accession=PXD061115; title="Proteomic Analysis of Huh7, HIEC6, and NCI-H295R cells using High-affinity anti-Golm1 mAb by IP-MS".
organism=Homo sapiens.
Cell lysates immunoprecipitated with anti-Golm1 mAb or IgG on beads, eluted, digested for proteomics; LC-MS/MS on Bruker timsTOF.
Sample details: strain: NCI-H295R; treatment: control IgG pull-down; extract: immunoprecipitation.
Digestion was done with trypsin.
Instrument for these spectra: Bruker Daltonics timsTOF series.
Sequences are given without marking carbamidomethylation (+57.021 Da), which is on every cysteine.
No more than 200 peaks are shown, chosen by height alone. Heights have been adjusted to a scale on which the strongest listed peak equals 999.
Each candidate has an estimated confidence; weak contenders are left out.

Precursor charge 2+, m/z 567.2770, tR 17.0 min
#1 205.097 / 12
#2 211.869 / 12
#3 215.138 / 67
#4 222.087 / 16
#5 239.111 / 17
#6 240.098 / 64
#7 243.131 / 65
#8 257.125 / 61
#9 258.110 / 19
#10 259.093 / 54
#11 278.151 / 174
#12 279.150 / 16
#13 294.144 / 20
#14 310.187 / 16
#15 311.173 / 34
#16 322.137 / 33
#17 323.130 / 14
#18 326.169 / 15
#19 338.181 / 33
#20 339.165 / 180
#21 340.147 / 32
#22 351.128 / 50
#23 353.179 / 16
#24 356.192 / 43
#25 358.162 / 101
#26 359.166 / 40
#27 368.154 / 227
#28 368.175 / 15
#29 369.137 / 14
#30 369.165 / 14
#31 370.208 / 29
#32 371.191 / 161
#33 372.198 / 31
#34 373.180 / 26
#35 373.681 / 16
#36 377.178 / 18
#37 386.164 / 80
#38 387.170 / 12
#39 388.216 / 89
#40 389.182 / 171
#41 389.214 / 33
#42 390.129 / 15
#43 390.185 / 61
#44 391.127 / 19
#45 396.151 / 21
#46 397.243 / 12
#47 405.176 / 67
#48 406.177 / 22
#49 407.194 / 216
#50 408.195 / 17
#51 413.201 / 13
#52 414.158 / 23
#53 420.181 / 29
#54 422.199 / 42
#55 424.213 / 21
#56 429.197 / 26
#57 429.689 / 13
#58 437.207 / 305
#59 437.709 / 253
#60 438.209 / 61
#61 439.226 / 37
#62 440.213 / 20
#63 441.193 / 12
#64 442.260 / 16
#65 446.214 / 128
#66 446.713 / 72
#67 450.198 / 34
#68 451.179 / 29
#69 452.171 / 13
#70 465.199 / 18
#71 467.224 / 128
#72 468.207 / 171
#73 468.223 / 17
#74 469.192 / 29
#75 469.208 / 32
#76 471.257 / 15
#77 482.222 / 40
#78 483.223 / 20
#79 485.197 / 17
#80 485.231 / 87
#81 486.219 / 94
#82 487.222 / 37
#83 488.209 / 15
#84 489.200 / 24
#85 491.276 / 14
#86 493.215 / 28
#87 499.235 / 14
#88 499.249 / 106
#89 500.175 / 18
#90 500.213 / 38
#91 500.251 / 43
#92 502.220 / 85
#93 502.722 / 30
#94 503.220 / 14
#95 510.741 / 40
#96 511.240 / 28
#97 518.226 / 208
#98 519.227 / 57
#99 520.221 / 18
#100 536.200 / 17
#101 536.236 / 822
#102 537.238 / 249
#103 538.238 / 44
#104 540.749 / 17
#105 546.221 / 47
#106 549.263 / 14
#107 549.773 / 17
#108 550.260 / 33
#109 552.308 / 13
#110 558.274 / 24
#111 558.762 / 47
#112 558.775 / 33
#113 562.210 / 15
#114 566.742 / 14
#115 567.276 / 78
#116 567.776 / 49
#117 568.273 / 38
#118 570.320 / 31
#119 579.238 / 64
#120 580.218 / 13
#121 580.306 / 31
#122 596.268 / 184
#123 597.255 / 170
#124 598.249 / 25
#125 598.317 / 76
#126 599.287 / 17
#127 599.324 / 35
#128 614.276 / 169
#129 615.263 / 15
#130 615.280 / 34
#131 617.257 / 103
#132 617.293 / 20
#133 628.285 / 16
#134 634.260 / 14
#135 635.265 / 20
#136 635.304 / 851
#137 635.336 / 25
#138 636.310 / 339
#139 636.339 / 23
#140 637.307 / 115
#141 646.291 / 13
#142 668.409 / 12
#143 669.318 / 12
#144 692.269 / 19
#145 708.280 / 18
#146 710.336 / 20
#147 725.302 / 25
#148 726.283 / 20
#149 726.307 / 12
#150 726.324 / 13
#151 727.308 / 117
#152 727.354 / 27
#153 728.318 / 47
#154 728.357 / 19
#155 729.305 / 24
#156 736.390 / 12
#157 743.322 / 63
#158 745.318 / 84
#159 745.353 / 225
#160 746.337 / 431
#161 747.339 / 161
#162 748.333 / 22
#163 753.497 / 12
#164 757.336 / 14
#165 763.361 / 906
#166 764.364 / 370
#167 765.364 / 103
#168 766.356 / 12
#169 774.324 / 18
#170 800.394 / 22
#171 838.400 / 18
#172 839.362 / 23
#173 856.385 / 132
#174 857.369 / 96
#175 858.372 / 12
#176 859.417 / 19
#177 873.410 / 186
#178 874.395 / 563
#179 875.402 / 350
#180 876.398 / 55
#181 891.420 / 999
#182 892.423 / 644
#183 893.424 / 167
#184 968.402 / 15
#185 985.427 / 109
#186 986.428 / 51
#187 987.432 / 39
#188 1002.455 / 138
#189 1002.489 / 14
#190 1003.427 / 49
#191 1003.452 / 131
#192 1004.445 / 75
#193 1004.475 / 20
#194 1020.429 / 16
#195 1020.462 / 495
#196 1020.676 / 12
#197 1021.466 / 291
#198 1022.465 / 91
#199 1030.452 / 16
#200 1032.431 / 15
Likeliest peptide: LEQQVEEMK
Confidence in the match: confident
Mods: none
Formula: C47H80N12O18S
Error: -3.5 ppm
Intensity explained: 75%
Bonds covered: 7 of 8
From protein: Myosin-9 (MYH9, P35579)
Peptide ends: one end was not made by the enzyme
Ion assignments:
  278.151 y2
  407.194 y3
  536.236 y4
  635.304 y5
  763.361 y6
  891.420 y7
  446.214 y7++
  1020.462 y8
  243.131 b2
  371.191 b3
  499.249 b4
  598.317 b5
  727.354 b6
  389.182 y3-H2O
  518.226 y4-H2O
  617.293 y5-H2O
  745.353 y6-H2O
  746.337 y6-NH3
  373.180 y6-H2O++
  873.410 y7-H2O
  874.395 y7-NH3
  437.207 y7-H2O++
  1002.455 y8-H2O
  1003.427 y8-NH3
  502.220 y8-NH3++
  353.179 b3-H2O
  482.222 b4-NH3
  580.306 b5-H2O
  710.336 b6-NH3
  215.138 a2
  471.257 a4
  570.320 a5
  558.274 p-H2O++
  558.762 p-NH3++
  567.276 p++
  240.098 int EQ-H2O
  257.125 int QQ
  258.110 int EQ
  259.093 int EE
  340.147 int VEE-H2O
  356.192 int QQV
  358.162 int VEE
  368.154 int EQQ-H2O
  386.164 int EQQ
  390.129 int EEM
  485.231 int EQQV
  486.219 int QVEE
  489.200 int VEEM
  359.166 int VEE 13C
  372.198 b3 13C
  373.681 y6-H2O++ 13C
  387.170 int EQQ 13C
  390.185 y3-H2O 13C
  408.195 y3 13C
  437.709 y7-H2O++ 13C
  438.209 y7-H2O++ 13C2
  446.713 y7++ 13C
  483.223 b4-NH3 13C
  487.222 int QVEE 13C
  500.251 b4 13C
  502.722 y8-NH3++ 13C
  503.220 y8-NH3++ 13C2
  519.227 y4-H2O 13C
  537.238 y4 13C
  538.238 y4 13C2
  558.775 p-H2O++ 13C
  567.776 p++ 13C
  568.273 p++ 13C2
  599.324 b5 13C
  636.310 y5 13C
  728.357 b6 13C
  747.339 y6-NH3 13C
  764.364 y6 13C
  765.364 y6 13C2
  875.402 y7-NH3 13C
  876.398 y7-NH3 13C2
  892.423 y7 13C
  893.424 y7 13C2
  1003.452 y8-H2O 13C
  1021.466 y8 13C
  1022.465 y8 13C2